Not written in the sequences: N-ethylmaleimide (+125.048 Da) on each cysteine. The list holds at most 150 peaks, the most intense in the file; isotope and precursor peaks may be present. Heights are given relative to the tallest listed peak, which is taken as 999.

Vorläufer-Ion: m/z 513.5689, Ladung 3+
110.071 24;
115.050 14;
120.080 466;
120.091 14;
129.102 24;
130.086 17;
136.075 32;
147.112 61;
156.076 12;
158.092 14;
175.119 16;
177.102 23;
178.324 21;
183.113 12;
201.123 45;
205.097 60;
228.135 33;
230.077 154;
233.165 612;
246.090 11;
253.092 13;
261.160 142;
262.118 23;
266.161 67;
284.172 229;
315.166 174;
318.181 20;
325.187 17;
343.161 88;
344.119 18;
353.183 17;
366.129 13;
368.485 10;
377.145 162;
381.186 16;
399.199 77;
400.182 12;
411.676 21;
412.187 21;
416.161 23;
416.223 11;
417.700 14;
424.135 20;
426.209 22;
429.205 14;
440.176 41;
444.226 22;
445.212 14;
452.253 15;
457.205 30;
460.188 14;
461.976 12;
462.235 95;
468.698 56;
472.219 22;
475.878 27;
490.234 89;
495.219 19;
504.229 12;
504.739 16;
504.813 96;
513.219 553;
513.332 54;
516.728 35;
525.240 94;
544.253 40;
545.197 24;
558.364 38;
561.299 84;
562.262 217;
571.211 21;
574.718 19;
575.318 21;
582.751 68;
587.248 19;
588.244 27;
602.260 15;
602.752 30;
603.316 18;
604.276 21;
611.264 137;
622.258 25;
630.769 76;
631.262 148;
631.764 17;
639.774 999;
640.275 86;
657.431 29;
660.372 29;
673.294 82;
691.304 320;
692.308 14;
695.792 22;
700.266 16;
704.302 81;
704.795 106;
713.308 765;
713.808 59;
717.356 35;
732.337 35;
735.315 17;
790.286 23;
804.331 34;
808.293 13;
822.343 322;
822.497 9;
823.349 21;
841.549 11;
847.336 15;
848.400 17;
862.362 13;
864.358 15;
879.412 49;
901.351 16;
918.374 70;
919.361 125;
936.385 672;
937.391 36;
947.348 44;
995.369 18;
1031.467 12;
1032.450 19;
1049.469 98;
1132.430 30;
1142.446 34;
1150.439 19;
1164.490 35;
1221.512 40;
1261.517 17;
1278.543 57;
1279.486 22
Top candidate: IFGGDINMEYDHK (99%)
Calculated monoisotopic mass: 1537.6871 Da
Mass error: -1.5 ppm
Bonds covered: 12 of 12
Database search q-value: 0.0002
Observed mass: 1537.685 Da
Fragment annotation: 110.071 -> immonium H; 115.050 -> int GG; 120.080 -> immonium F; 129.102 -> y1-18; 130.086 -> y1-17; 136.075 -> immonium Y; 147.112 -> y1; 177.102 -> int FG-28; 205.097 -> int FG; 228.135 -> int IN; 230.077 -> int GGD; 233.165 -> a2; 246.090 -> int NM; 253.092 -> int DH; 261.160 -> b2; 262.118 -> int FGG; 266.161 -> y2-18; 284.172 -> y2; 318.181 -> b3; 343.161 -> int DIN; 377.145 -> int FGGD; 381.186 -> y3-18; 399.199 -> y3; 400.182 -> int GDIN; 411.676 -> y6(2+); 460.188 -> y7-17(2+); 462.235 -> a5; 468.698 -> y7(2+); 472.219 -> b5-18; 475.878 -> y12(3+); 490.234 -> b5; 516.728 -> y8-17(2+); 525.240 -> y8(2+); 544.253 -> y4-18; 545.197 -> int EYDH; 562.262 -> y4; 575.318 -> a6; 582.751 -> y9(2+); 602.260 -> y10-18(2+); 602.752 -> y10-17(2+); 603.316 -> b6; 611.264 -> y10(2+); 630.769 -> y11-18(2+); 631.262 -> y11-17(2+); 631.764 -> y11-17(2+) isotope; 639.774 -> y11(2+); 640.275 -> y11(2+) isotope; 673.294 -> y5-18; 691.304 -> y5; 692.308 -> y5 isotope; 704.302 -> y12-18(2+); 704.795 -> y12-17(2+); 713.308 -> y12(2+); 713.808 -> y12(2+) isotope; 717.356 -> b7; 804.331 -> y6-18; 822.343 -> y6; 823.349 -> y6 isotope; 848.400 -> b8; 918.374 -> y7-18; 919.361 -> y7-17; 936.385 -> y7; 937.391 -> y7 isotope; 1031.467 -> y8-18; 1032.450 -> y8-17; 1049.469 -> y8; 1164.490 -> y9; 1221.512 -> y10; 1261.517 -> y11-17; 1278.543 -> y11

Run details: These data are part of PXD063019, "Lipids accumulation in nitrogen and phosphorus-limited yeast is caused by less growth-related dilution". Species in the dataset: Yarrowia lipolytica and Rhodotorula toruloides. Recorded for this sample: strain: IFO0880; material: cells; method: label-free data-dependent acquisition, Orbitrap Fusion Lumos. Proteins were subjected to digestion with trypsin. MS2 fragmentation method: HCD.